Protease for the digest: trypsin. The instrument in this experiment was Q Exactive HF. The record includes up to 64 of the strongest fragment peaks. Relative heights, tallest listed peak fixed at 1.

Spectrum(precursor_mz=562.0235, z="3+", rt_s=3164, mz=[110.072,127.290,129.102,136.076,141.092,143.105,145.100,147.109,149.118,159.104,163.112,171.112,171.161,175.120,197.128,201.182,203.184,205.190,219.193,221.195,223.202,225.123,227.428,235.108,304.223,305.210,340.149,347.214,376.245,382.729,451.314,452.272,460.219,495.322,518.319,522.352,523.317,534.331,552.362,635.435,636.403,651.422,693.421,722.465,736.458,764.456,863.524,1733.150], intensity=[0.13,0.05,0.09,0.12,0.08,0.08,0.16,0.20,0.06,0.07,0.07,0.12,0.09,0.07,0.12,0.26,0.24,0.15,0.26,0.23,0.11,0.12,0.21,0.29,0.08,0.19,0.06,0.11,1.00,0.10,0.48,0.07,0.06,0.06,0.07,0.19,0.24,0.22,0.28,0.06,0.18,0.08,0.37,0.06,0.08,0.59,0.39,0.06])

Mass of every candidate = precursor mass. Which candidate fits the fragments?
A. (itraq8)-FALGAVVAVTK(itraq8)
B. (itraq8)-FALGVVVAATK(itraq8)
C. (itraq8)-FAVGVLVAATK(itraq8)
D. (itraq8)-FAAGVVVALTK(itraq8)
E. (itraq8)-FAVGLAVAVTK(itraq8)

Option: A; peptide: (itraq8)-FALGAVVAVTK(itraq8). Tally of matched b and y ions: 10 for A, 6 for B, 4 for C, 4 for D and 7 for E.

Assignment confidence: 0.99
Peaks accounted for: 451.314 -> y1 +K(itraq8), 552.362 -> y2 +T, 651.422 -> y3 +V, 722.465 -> y4 +A, 452.272 -> b1 +(itraq8)-F, 523.317 -> b2 +A, 636.403 -> b3 +L, 693.421 -> b4 +G, 764.456 -> b5 +A, 863.524 -> b6 +V, 495.322 -> a2, 736.458 -> a5, 305.210 -> tag ion